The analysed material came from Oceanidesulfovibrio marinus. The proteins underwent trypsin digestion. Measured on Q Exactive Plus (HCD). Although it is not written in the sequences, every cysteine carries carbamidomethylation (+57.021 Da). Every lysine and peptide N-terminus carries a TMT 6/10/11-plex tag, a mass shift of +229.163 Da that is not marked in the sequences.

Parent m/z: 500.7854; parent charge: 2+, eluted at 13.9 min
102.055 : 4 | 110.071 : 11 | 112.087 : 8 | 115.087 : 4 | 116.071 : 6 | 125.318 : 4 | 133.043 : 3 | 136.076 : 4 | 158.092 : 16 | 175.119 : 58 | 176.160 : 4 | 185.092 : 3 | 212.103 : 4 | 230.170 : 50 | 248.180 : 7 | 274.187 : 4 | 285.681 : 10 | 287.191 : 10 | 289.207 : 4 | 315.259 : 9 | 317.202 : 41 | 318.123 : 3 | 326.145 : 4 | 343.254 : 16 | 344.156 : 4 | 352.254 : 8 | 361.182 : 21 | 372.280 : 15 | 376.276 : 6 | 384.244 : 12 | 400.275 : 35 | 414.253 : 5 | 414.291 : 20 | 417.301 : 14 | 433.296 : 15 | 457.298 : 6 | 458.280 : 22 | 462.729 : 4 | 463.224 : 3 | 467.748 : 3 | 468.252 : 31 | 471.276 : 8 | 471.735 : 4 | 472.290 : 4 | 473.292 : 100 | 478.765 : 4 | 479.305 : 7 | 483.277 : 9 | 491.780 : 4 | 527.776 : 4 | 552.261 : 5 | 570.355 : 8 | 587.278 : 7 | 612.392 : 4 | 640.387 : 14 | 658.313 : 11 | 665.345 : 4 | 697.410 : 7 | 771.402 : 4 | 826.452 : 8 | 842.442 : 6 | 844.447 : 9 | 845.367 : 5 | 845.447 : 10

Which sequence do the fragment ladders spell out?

Precursor m/z = 500.7854, charge = 2+, neutral mass = 999.556 Da.

y ladder (C-terminus first), start = water + proton (19.018):
y1 175.119: +156.101 = R
y? 361.182: +186.063 = a gap that may be W, or A + D, or E + G (this step gives no order)
y? 587.278: +226.096 = a gap that may be E + P (this step gives no order)
y? 658.313: +71.035 = A
From: last y ion; to: whole peptide (MH+); difference: 342.25 = L/I with the terminal +229.16

The b ions, taken from the N-terminus, build up from a proton (1.007):
b1 343.254: +342.247 = L/I with the terminal +229.16
b2 414.291: +71.037 = A
b4 640.387: +226.096 = a gap that may be E + P (this step gives no order)
b5 697.410: +57.023 = G
b6 826.452: +129.042 = E
From the last b ion up to MH+ less water: 156.10 = R

So far the sequence reads LA<gap 226.096>GER, with masses in place of the unread parts. L = Leu or Ile.

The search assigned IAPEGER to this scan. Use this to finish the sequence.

The gap of 226.096 is PE, calculated 226.095.
Total: 999.555 Da calculated, 999.556 Da from the precursor.

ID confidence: 0.95
Annotation:
  175.119 y(1)+
  230.170 whole tag
  361.182 y(3)+
  414.291 b(2)+
  343.254 b(1)+
  158.092 y(1)-NH3+
  640.387 b(4)+
  658.313 y(6)+
  315.259 a(1)+
  826.452 b(6)+
  112.087 imm(R-NH3)
  587.278 y(5)+
  697.410 b(5)+
  491.780 prec-H2O++
  612.392 a(4)+
  344.156 y(3)-NH3+
  102.055 imm(E)